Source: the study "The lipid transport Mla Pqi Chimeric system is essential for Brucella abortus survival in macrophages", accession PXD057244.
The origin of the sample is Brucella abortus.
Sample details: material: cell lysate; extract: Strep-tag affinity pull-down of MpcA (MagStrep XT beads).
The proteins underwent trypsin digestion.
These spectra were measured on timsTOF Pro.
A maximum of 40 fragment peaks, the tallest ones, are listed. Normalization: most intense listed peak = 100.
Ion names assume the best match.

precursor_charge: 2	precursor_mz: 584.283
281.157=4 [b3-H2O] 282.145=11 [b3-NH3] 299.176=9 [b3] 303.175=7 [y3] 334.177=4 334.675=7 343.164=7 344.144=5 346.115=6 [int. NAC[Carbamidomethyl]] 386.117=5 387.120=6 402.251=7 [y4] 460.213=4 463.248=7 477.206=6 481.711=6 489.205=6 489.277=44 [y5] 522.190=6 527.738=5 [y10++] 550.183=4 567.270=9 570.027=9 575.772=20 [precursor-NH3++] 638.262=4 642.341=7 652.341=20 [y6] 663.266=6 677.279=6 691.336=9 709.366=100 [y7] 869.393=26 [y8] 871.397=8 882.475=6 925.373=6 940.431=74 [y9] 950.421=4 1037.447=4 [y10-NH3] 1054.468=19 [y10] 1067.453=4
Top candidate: LNAC[Carbamidomethyl]GYSVGAR [0.99]
Modifications: carbamidomethylation on C4; Molecular formula: C48H78N16O16S; Theoretical neutral mass: 1166.5502 Da; Bonds covered: 8 of 10; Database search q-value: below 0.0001; Source protein: Peptidase, M24 family (BruAb1_1520, Q57BY6); Position in protein: 307-317; Protein's organism: Brucella abortus; Neutral mass: 1166.551 Da; Order not fixed by the main ion series: G9-R11